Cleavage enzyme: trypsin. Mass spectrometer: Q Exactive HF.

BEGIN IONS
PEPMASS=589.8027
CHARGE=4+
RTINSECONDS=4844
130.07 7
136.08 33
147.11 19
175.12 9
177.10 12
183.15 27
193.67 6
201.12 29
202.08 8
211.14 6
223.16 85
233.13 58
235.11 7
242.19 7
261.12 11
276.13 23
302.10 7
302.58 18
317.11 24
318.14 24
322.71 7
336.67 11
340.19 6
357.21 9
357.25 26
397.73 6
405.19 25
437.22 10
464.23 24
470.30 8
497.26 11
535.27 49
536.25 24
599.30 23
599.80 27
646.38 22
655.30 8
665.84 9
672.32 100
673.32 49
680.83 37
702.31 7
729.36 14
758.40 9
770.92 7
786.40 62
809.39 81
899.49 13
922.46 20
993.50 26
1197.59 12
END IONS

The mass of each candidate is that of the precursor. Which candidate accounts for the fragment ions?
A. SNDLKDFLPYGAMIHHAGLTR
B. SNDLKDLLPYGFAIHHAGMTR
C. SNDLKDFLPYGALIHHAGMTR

Best fit: B
b and y ions with a match: 4 for A, 19 for B and 11 for C.

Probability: 99%
Peaks accounted for: 175.12 = y1, 464.23 = y4, 535.27 = y5, 672.32 = y6, 336.67 = y6^2, 809.39 = y7, 405.19 = y7^2, 922.46 = y8, 993.50 = y9, 497.26 = y9^2, 1197.59 = y11, 599.30 = y11^2, 680.83 = y12^2, 729.36 = y13^2, 202.08 = b2, 317.11 = b3, 673.32 = b6, 786.40 = b7, 899.49 = b8, 655.30 = b6-H2O, 599.80 = b11-H2O^2, 758.40 = a7, 183.15 = int. LP-CO, 211.14 = int. LP, 233.13 = int. PY-CO, 242.19 = int. LK, 261.12 = int. PY, 276.13 = int. GFA, 318.14 = int. PYG, 357.21 = int. DLK, 470.30 = int. LKDL, 536.25 = int. PYGFA, 136.08 = Imm-Y